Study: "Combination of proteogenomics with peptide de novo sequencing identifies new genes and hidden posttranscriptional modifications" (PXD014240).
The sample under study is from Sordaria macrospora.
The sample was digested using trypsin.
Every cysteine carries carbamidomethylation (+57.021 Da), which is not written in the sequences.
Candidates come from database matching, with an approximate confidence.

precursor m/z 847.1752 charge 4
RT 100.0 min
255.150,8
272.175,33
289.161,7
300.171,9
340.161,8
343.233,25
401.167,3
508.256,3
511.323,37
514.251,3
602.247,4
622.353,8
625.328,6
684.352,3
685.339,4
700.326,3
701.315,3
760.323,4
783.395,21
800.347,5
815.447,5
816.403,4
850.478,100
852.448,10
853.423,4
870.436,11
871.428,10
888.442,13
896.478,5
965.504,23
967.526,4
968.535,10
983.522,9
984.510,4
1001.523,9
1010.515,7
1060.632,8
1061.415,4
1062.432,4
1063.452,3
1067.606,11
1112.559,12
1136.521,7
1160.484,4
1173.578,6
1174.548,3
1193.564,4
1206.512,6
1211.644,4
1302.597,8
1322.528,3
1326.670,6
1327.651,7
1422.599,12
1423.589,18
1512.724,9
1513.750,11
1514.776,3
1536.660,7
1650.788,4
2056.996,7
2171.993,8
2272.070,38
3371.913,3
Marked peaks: y3+ +PVK 343.23 | y5+ +PA 511.32 | y8+ +PNQ 850.48 | y9+ +D 965.50 | y10+ +F 1112.56 | y11+ +V 1211.64 | y12+ +D 1326.67 | y13+ +W 1512.72 | y20+ 2272.07 | y20++ 1136.52 | b2+ +WI 300.17 | b8+ 888.44 | b9+ +L 1001.52 | y6-NH3+ 622.35 | y14-H2O++ 816.40 | b6-H2O+ 700.33 | b8-H2O+ 870.44 | b9-H2O+ 983.52 | a2+ 272.18 | internal-PNQ 340.16
Leading candidate: WISETTLGLITDGSVYHWDVFDPNQPAPVK - highly likely
Modified residues: none
Intensity explained: 57%
Cleavages seen: 12 of 29
Source protein: Clathrin heavy chain (SMACR_05963, A0A8S8ZQY1)
Protein positions: 116-145
Species: Sordaria macrospora